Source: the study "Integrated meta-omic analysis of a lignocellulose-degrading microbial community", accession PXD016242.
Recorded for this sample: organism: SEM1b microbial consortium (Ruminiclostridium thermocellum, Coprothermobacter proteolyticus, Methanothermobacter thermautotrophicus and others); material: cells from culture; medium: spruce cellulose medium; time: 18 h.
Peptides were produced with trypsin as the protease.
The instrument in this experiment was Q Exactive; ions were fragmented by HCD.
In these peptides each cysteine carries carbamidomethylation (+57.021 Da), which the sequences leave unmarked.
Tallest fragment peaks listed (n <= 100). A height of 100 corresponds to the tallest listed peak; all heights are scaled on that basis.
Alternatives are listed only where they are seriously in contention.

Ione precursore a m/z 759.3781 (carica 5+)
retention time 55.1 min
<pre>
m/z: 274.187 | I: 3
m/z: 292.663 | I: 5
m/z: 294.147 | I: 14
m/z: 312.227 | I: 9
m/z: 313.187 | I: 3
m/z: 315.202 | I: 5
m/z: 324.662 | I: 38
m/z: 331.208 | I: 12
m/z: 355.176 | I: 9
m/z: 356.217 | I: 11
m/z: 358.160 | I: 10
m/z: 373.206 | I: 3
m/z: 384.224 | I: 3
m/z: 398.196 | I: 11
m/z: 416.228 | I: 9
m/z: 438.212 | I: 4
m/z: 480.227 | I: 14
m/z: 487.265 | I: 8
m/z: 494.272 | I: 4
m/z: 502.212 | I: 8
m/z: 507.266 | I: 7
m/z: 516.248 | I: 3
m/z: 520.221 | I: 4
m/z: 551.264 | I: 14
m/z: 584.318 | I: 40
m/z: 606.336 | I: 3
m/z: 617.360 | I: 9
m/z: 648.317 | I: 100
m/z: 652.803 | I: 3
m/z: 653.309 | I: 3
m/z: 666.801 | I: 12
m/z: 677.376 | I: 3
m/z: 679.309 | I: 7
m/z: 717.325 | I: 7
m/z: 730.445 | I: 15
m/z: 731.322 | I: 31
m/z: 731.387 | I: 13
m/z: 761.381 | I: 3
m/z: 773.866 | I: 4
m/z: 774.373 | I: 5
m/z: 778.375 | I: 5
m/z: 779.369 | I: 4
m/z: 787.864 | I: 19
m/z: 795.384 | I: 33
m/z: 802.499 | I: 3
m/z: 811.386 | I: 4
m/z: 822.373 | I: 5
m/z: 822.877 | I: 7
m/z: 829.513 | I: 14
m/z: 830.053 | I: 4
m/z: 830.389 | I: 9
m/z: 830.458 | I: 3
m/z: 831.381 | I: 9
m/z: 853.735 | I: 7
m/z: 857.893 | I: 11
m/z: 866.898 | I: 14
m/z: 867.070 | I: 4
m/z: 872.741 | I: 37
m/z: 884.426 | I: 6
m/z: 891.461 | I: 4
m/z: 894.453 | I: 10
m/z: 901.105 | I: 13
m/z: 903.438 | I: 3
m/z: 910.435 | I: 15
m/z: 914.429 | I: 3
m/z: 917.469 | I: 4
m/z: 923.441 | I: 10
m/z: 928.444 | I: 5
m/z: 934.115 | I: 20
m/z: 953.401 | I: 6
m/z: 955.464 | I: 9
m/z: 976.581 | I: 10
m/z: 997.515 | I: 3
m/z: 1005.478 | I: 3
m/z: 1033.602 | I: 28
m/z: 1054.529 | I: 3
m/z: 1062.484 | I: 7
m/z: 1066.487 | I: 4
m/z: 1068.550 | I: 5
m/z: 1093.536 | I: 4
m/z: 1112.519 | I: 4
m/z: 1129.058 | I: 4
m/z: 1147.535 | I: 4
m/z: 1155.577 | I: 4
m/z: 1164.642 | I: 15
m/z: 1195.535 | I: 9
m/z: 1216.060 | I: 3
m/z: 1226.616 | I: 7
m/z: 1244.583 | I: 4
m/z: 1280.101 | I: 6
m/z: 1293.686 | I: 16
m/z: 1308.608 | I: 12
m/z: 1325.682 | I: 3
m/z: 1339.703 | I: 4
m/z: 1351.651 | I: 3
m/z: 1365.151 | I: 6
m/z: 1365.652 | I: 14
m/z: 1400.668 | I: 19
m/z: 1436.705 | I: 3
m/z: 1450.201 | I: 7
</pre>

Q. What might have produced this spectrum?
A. IEDWASHNIEHEISAIYDVAHGAGLAVVFPAWM(+15.99)K (confidence 0.99)

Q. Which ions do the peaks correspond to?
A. 292.663: y_5-CH4SO 2+ | 294.147: y_2 | 313.187: internal AGLA | 324.662: y_5 2+ | 355.176: internal PAW | 358.160: b_3 | 398.196: y_6 2+ | 416.228: y_3-CH4SO | 480.227: y_3 | 487.265: y_4-CH4SO | 502.212: internal PAWM(+15.99) | 551.264: y_4 | 584.318: y_5-CH4SO | 648.317: y_5 | 666.801: b_11 2+ | 731.322: b_12 2+ | 731.387: y_6-CH4SO | 787.864: b_13 2+ | 795.384: y_6 | 822.373: b_14-H2O 2+ | 822.877: b_14-H2O 2+ isotope | 830.053: b_22 3+ | 830.389: b_22 3+ isotope | 830.458: y_7-CH4SO | 831.381: b_14 2+ | 853.735: b_23 3+ | 857.893: b_15-H2O 2+ | 866.898: b_15 2+ | 872.741: b_24 3+ | 894.453: y_7 | 910.435: b_25 3+ | 914.429: b_16-H2O 2+ | 923.441: b_16 2+ | 934.115: b_26 3+ | 953.401: b_8 | 1062.484: b_18 2+ | 1066.487: b_9 | 1147.535: b_20 2+ | 1195.535: b_10 | 1216.060: b_21 2+ | 1244.583: b_22 2+ | 1280.101: b_23 2+ | 1308.608: b_24 2+ | 1365.151: b_25 2+ | 1365.652: b_25 2+ isotope | 1400.668: b_26 2+ | 1450.201: b_27 2+

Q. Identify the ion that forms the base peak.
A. m/z 648.317 corresponds to y_5, i.e. the last 5 residues (PAWMK), charge 1+.

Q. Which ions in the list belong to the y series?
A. y2, y3, y4, y5, y6 and y7.

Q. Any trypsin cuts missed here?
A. Count: 0.